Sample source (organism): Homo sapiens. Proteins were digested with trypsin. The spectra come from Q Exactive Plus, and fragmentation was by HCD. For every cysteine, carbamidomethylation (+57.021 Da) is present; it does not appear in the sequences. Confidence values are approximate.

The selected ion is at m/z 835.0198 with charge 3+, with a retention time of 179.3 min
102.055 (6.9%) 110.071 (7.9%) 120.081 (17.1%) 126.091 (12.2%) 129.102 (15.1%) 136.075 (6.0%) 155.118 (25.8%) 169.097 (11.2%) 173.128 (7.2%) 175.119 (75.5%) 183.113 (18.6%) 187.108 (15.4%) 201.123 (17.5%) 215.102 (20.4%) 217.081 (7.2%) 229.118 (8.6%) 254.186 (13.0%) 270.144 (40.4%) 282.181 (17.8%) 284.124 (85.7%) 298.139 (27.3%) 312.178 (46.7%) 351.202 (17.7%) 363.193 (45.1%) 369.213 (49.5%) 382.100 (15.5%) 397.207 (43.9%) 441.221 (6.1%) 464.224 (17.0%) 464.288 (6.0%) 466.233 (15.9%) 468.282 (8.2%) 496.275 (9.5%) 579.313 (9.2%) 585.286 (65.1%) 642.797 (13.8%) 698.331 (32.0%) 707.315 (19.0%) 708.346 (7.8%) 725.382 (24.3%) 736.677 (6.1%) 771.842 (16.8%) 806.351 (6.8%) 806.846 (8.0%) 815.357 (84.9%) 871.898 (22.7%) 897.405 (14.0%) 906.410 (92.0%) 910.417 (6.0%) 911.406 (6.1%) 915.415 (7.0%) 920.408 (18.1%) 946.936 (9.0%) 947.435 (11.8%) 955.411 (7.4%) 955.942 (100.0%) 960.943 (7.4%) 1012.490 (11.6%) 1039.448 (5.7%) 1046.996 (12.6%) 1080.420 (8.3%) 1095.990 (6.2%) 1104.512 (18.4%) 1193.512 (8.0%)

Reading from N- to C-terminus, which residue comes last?
Arginine [R].

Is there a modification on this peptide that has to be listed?
Reportable modification: yes; phosphorylation on S3 and phosphorylation on S6.

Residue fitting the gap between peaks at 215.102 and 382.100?
Difference 166.998, in line with serine (S) with phosphorylation (residue mass 166.998).

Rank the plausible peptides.
  VDS[Phospho]LVS[Phospho]LSEEDLESDQREHR (0.98)

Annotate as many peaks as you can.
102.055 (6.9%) [immonium E] 110.071 (7.9%) [immonium H] 120.081 (17.1%) [?] 126.091 (12.2%) [?] 129.102 (15.1%) [?] 136.075 (6.0%) [?] 155.118 (25.8%) [?] 169.097 (11.2%) [?] 173.128 (7.2%) [int LS-CO] 175.119 (75.5%) [y1+] 183.113 (18.6%) [int LS-H2O] 187.108 (15.4%) [a2+] 201.123 (17.5%) [int LS] 215.102 (20.4%) [b2+] 217.081 (7.2%) [int SE] 229.118 (8.6%) [int DL] 254.186 (13.0%) [?] 270.144 (40.4%) [?] 282.181 (17.8%) [?] 284.124 (85.7%) [b3-H3PO4+] 298.139 (27.3%) [?] 312.178 (46.7%) [y2+] 351.202 (17.7%) [?] 363.193 (45.1%) [y5++] 369.213 (49.5%) [?] 382.100 (15.5%) [b3+] 397.207 (43.9%) [b4-H3PO4+] 441.221 (6.1%) [y3+] 464.224 (17.0%) [y7++] 464.288 (6.0%) [?] 466.233 (15.9%) [?] 468.282 (8.2%) [?] 496.275 (9.5%) [b5-H3PO4+] 579.313 (9.2%) [y4-H2O+] 585.286 (65.1%) [y9++] 642.797 (13.8%) [y10++] 698.331 (32.0%) [?] 707.315 (19.0%) [y11++] 708.346 (7.8%) [y5-NH3+] 725.382 (24.3%) [y5+] 736.677 (6.1%) [?] 771.842 (16.8%) [y12++] 806.351 (6.8%) [y13-H2O++] 806.846 (8.0%) [y13-NH3++] 815.357 (84.9%) [y13++] 871.898 (22.7%) [y14++] 897.405 (14.0%) [?] 906.410 (92.0%) [y15-H3PO4++] 910.417 (6.0%) [y7-NH3+] 911.406 (6.1%) [?] 915.415 (7.0%) [?] 920.408 (18.1%) [?] 946.936 (9.0%) [?] 947.435 (11.8%) [?] 955.411 (7.4%) [y15++] 955.942 (100.0%) [y16-H3PO4++] 960.943 (7.4%) [?] 1012.490 (11.6%) [y17-H3PO4++] 1039.448 (5.7%) [y8-NH3+] 1046.996 (12.6%) [?] 1080.420 (8.3%) [?] 1095.990 (6.2%) [y18-H3PO4++] 1104.512 (18.4%) [?] 1193.512 (8.0%) [?]